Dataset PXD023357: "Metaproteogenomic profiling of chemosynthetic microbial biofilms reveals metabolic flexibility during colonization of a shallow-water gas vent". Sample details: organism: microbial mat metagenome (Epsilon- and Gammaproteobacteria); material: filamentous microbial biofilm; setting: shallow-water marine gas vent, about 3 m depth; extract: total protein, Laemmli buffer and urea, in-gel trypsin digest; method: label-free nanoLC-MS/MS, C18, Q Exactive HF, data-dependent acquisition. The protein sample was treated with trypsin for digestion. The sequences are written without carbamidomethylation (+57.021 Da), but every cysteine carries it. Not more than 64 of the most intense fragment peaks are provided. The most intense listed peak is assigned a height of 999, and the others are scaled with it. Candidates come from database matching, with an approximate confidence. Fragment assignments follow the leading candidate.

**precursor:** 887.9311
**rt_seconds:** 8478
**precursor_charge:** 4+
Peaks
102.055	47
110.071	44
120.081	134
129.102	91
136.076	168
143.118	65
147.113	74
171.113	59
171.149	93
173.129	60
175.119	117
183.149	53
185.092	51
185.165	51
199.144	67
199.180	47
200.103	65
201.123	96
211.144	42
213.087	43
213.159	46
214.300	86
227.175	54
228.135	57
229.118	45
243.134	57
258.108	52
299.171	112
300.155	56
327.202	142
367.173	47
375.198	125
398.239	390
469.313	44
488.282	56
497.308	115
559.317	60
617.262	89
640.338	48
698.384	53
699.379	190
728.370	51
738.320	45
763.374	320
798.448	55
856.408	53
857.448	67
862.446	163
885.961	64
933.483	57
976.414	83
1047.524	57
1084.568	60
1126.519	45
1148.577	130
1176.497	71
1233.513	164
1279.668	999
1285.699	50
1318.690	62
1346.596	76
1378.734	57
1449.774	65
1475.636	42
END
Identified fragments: -
Leading candidate: no confident match